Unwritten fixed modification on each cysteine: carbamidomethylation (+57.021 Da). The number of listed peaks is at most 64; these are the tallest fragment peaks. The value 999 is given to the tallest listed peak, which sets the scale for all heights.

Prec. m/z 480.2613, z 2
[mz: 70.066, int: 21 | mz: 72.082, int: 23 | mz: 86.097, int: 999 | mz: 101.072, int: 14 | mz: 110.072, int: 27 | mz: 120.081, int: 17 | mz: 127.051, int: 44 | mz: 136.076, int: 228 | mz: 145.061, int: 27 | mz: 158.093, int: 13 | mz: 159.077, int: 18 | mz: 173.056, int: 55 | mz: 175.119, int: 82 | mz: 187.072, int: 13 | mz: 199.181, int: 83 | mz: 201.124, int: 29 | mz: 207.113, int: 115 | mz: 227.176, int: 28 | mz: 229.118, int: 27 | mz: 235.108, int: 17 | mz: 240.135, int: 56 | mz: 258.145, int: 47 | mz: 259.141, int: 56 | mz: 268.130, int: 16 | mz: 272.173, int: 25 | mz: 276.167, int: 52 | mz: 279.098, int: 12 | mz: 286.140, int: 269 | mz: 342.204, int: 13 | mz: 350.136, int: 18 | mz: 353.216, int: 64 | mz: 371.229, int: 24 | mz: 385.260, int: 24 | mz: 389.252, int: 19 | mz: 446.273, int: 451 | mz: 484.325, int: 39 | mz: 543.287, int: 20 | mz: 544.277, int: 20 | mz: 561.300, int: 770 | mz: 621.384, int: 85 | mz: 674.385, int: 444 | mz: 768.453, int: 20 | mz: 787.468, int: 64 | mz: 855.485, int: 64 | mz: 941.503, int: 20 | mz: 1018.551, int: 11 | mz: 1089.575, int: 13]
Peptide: GDLLDGITR
How sure: 99%
Runners-up: -
Theoretical neutral mass: 958.5084 Da; Precursor error: -0.3 ppm; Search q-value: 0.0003; Residues whose order the peaks leave open: G1-D2
What each peak is:
* 86.097 = L/I immonium
* 145.061 = a(2)
* 158.093 = y(1)-NH3
* 173.056 = b(2)
* 175.119 = y(1)
* 199.181 = internal LL-CO
* 201.124 = internal DL-CO
* 227.176 = internal LL
* 229.118 = internal DL
* 258.145 = a(3)
* 259.141 = y(2)-NH3
* 268.130 = b(3)-H2O
* 276.167 = y(2)
* 286.140 = b(3)
* 342.204 = internal DLL
* 389.252 = y(3)
* 446.273 = y(4)
* 543.287 = y(5)-H2O
* 544.277 = y(5)-NH3
* 561.300 = y(5)
* 674.385 = y(6)
* 787.468 = y(7)

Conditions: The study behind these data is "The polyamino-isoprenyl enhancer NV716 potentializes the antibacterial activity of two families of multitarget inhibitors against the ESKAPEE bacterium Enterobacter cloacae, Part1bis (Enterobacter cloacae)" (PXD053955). The analysed material came from Enterobacter cloacae. Peptides were generated by digestion with trypsin. The instrument was Q Exactive Plus. The software merged each recognised isotope cluster into one peak at charge 1.